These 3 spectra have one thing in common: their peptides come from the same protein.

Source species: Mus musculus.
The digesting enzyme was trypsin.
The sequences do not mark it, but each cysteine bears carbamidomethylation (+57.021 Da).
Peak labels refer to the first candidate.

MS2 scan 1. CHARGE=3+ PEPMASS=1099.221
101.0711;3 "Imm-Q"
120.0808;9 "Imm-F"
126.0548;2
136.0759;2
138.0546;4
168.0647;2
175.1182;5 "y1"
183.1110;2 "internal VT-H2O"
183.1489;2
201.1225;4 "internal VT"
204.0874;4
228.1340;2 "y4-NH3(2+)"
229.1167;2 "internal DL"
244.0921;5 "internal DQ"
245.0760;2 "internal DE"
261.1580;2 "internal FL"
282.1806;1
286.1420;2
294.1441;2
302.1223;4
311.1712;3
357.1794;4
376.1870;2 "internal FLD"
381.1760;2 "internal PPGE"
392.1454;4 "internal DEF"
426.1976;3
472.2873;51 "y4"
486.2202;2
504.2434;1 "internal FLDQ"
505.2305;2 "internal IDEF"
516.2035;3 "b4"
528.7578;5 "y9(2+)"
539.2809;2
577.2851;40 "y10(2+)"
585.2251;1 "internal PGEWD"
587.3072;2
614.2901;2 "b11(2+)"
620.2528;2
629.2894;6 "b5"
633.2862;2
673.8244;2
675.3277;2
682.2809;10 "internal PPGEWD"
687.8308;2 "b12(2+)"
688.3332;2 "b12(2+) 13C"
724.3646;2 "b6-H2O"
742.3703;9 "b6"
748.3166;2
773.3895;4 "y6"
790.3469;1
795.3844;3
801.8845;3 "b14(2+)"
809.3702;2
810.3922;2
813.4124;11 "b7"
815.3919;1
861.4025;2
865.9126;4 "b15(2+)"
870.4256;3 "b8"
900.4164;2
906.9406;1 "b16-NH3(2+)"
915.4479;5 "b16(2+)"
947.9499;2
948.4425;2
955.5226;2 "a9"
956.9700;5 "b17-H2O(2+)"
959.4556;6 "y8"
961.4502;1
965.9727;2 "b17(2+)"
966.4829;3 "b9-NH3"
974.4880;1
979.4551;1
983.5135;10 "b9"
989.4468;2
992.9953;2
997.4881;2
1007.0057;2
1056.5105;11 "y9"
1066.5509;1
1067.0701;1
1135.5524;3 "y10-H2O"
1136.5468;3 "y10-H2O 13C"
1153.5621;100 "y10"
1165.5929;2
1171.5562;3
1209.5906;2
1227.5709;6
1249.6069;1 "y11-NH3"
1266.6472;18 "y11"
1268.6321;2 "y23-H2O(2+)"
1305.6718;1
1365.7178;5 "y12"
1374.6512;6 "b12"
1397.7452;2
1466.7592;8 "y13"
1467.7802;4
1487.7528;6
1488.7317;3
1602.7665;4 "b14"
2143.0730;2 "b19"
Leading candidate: ERDDLLAGIDEFLDQVTVLPPGEWDPSIR (confidence 99%)

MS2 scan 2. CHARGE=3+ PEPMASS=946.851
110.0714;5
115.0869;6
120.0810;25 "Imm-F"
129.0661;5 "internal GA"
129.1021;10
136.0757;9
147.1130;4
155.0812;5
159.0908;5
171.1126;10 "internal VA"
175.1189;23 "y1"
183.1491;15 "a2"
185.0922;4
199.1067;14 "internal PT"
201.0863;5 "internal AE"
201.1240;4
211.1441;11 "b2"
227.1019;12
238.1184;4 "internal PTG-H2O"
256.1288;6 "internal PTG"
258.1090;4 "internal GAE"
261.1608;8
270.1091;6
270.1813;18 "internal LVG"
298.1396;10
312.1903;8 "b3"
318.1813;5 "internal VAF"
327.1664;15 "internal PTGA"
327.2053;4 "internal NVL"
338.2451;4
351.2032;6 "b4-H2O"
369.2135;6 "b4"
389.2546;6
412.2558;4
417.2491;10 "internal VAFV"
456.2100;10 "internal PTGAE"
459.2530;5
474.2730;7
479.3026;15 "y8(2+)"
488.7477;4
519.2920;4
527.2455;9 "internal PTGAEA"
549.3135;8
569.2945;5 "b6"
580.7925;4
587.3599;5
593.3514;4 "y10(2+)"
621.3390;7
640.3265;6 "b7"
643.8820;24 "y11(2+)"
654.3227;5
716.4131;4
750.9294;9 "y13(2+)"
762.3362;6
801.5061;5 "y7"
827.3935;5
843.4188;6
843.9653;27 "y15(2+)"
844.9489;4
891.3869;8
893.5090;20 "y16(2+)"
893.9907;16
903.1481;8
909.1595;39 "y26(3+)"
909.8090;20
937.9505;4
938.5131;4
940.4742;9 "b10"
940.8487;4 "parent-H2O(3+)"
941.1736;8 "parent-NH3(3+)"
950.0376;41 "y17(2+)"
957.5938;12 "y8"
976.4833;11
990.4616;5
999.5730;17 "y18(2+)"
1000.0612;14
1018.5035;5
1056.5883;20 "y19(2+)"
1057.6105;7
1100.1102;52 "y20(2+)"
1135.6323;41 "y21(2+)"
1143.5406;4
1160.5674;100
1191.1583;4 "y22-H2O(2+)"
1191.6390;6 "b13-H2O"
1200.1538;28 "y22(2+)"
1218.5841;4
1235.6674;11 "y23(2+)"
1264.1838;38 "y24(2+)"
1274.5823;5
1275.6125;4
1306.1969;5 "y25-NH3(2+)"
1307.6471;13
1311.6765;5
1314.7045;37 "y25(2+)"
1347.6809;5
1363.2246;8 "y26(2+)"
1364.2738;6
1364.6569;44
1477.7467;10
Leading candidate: IPTGAEASNVLVGEVDTLDRPIVAFVR (confidence 99%)

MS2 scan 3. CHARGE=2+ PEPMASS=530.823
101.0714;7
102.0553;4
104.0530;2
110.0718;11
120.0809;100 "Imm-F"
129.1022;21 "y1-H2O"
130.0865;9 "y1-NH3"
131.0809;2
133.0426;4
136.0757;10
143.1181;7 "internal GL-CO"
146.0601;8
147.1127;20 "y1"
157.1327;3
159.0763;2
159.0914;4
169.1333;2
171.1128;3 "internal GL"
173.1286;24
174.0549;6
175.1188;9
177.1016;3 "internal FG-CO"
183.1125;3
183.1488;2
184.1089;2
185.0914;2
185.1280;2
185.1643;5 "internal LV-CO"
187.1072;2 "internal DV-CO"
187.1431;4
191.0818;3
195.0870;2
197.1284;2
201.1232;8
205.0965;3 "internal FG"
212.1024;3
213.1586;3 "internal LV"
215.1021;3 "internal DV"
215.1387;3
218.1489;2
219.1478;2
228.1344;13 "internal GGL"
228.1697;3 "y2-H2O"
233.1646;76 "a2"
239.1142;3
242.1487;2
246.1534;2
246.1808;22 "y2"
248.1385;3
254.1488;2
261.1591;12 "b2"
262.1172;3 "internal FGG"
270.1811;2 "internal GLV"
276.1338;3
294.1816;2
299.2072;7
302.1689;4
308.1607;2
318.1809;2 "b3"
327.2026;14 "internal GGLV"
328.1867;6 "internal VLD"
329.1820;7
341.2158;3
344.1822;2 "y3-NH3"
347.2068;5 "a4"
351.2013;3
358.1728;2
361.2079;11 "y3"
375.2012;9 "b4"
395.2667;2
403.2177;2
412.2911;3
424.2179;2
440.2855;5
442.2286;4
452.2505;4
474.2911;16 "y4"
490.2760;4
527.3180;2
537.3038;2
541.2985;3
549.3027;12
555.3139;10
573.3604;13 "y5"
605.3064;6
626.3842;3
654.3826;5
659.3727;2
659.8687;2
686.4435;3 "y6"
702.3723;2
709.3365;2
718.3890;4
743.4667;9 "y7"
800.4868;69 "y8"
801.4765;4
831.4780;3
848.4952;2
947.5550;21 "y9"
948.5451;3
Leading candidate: LFGGLVLDVK (confidence 99%)

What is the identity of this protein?
Electroneutral sodium bicarbonate exchanger 1 (Slc4a8, Q8JZR6).

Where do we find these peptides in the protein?
IPTGAEASNVLVGEVDTLDRPIVAFVR (292-318), ERDDLLAGIDEFLDQVTVLPPGEWDPSIR (376-404), LFGGLVLDVK (449-458).

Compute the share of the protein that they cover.
66 of the 1089 residues, or 6%.